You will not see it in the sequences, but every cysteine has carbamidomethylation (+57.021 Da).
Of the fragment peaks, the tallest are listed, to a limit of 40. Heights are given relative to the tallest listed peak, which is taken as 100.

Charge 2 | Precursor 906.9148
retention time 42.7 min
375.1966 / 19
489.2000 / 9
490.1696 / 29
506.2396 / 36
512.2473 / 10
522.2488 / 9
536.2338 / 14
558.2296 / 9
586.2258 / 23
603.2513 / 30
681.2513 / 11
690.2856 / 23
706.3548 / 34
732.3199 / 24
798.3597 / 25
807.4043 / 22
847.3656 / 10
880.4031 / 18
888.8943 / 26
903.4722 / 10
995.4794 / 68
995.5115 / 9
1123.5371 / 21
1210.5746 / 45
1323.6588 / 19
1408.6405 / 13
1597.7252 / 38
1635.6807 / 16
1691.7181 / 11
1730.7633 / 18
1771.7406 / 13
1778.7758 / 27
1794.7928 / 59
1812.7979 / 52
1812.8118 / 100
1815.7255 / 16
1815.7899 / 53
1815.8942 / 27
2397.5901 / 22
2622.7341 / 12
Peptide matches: {"NTNCLSQSTTSIMAER": 0.99}
Modified residues: only the fixed ones
Precursor mass error: +0.5 ppm
Explained intensity: 49%
Cleavages seen: 9 of 15
Matched peaks: 375.1966: y3 +AER; 506.2396: y4 +M; 706.3548: y6 +SI; 807.4043: y7 +T; 995.4794: y9 +ST; 1123.5371: y10 +Q; 1210.5746: y11 +S; 1323.6588: y12 +L; 1597.7252: y14 +NC; 490.1696: b4; 603.2513: b5 +L; 690.2856: b6 +S; 586.2258: b5-NH3; 1812.8118: parent

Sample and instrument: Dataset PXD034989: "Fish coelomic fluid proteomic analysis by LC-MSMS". Digestion was done with trypsin. Note that the instrument was timsTOF Pro.